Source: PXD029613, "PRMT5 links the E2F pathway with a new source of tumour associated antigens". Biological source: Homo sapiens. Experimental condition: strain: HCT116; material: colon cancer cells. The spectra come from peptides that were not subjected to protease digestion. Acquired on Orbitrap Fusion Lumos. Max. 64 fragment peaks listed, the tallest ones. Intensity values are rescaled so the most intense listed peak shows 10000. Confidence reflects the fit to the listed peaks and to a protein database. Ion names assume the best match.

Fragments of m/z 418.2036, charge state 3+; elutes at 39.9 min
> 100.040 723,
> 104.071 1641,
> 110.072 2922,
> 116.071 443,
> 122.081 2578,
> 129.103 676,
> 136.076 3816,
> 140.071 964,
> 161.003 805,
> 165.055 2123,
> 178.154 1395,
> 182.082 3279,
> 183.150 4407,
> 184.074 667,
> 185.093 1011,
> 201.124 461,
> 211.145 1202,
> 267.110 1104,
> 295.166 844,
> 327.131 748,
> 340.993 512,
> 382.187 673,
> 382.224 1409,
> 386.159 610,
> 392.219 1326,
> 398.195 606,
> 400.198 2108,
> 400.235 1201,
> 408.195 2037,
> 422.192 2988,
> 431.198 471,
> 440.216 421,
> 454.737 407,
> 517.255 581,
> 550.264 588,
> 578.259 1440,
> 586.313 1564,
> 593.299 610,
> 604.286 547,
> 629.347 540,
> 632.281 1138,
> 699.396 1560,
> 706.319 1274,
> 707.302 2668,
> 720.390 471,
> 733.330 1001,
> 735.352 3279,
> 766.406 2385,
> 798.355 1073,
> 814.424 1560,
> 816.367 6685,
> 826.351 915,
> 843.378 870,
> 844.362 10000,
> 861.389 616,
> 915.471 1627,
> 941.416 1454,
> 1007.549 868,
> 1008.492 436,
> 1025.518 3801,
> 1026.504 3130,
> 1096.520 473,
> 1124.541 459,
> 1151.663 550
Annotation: 182.082: y1 | 295.166: y2 | 392.219: y3 | 398.195: y6^2+ | 454.737: y7^2+ | 1124.541: y9 | 861.389: b7 | 431.198: b7^2+ | 327.131: b3-18 | 440.216: b4-18 | 578.259: b5-17 | 706.319: b6-18 | 707.302: b6-17 | 843.378: b7-18 | 844.362: b7-17 | 422.192: b7-18^2+ | 941.416: b8-17 | 517.255: int(LHEH) | 110.072: imm. H | 136.076: imm. Y
ID: QTDLHEHPLY
Confidence in the match: confident, 99%
Modifications: none | Molecular formula: C56H81N15O18 | Calculated mass: 1251.5884 Da | Mass error: +0.5 ppm | Explained intensity: 37% | Backbone bonds with an ion: 6 of 9 | Order not shown by the fragments: T2-D3, H5-H7